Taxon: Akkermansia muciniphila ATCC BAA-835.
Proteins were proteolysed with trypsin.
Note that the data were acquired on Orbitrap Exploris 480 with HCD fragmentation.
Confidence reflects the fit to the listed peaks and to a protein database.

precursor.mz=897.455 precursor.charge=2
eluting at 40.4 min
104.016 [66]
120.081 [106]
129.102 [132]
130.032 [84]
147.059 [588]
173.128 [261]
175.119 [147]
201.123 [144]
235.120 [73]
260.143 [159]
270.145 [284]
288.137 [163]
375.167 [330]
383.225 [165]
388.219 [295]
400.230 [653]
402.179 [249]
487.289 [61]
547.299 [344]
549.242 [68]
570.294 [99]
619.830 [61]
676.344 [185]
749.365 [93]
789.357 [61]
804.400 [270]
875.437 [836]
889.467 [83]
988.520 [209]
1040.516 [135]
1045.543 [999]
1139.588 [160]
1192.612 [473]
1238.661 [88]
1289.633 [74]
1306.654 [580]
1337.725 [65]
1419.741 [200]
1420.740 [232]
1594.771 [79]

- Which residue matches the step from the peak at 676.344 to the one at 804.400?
  The distance between the peaks is 128.056, which fits the residue mass of glutamine (Q), 128.059.

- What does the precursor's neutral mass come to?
  1792.895 Da, i.e. (m/z − 1.00728) × 2.

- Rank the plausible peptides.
  SIC(+71.04)LNFGIAQEFPGAR (90%)

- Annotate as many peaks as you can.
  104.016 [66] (n/a)
120.081 [106] (immonium F)
129.102 [132] (n/a)
130.032 [84] (n/a)
147.059 [588] (n/a)
173.128 [261] (a2)
175.119 [147] (y1)
201.123 [144] (b2)
235.120 [73] (n/a)
260.143 [159] (internal-IC(+71.04)-CO)
270.145 [284] (n/a)
288.137 [163] (internal-IC(+71.04))
375.167 [330] (b3)
383.225 [165] (n/a)
388.219 [295] (n/a)
400.230 [653] (y4)
402.179 [249] (internal-C(+71.04)LN)
487.289 [61] (n/a)
547.299 [344] (y5)
549.242 [68] (n/a)
570.294 [99] (n/a)
619.830 [61] (n/a)
676.344 [185] (y6)
749.365 [93] (b6)
789.357 [61] (b7-NH3)
804.400 [270] (y7)
875.437 [836] (y8)
889.467 [83] (n/a)
988.520 [209] (y9)
1040.516 [135] (n/a)
1045.543 [999] (y10)
1139.588 [160] (n/a)
1192.612 [473] (y11)
1238.661 [88] (n/a)
1289.633 [74] (y12-NH3)
1306.654 [580] (y12)
1337.725 [65] (n/a)
1419.741 [200] (y13)
1420.740 [232] (y13 13C)
1594.771 [79] (n/a)

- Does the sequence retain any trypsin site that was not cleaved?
  It has none.